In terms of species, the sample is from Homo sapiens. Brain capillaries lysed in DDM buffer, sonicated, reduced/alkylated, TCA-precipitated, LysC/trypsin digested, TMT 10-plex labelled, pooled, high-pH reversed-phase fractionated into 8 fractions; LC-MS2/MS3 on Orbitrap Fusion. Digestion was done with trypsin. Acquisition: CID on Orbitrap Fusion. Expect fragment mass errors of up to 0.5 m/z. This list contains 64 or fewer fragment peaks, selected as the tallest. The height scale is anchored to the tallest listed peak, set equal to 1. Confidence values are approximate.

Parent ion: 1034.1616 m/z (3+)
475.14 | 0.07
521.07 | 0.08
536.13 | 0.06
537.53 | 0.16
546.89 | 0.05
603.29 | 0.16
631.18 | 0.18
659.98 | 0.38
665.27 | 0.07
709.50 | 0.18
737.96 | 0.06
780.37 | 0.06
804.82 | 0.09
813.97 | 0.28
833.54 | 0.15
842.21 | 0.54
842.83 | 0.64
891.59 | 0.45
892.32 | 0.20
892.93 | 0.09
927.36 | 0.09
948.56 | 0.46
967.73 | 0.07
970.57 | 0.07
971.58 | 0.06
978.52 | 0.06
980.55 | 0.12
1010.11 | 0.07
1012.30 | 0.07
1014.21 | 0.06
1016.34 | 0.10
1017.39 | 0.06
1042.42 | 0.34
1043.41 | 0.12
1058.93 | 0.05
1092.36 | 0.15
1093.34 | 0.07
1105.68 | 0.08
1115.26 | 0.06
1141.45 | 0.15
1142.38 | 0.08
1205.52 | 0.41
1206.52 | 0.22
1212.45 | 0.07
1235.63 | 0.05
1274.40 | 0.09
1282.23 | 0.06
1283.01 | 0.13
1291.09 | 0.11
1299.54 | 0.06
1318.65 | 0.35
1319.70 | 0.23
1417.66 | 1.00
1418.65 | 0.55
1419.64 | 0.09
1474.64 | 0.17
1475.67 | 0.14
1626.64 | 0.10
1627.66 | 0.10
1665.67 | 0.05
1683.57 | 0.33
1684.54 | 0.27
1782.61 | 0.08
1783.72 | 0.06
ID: [TMT6plex]-QIC[Carbamidomethyl]PYGSGIIVGPDDSAVDM[Oxidation]DEC[Carbamidomethyl]K[TMT6plex] (confidence 99%)
Modifications: a TMT 6/10/11-plex tag on the N-terminus, carbamidomethylation on C3, oxidation on M20, carbamidomethylation on C23 and a TMT 6/10/11-plex tag on K24 | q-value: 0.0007 | From protein: Fibrillin-1 (FBN1, P35555) | Residues: 2109-2132
Ion assignments: y2 = 536.13; a3 or b9++ = 603.29; b3 = 631.18; b10++ = 659.98; y3 = 665.27; b11++ = 709.50; b12++ = 737.96; y4 = 780.37; y12-H2O++ = 804.82; y12++ = 813.97; y13-H2O++ = 833.54; y13++ = 842.83; y14++ or b5 = 891.59; y5 = 927.36; y15++ = 948.56; b17++ = 980.55; y6 = 1042.42; y6 M+1 = 1043.41; b8 = 1092.36; b8 M+1 = 1093.34; y19++ = 1105.68; y7 = 1141.45; y7 M+1 = 1142.38; b9 = 1205.52; b9 M+1 = 1206.52; y8 = 1212.45; y21++ = 1235.63; b22++ = 1283.01; y9 = 1299.54; b10 = 1318.65; b10 M+1 = 1319.70; b11 = 1417.66; b11 M+1 = 1418.65; b12 = 1474.64; b12 M+1 = 1475.67; y12 = 1626.64; y12 M+1 = 1627.66; y13-H2O = 1665.67; y13 = 1683.57; y13 M+1 = 1684.54; y14 = 1782.61; y14 M+1 = 1783.72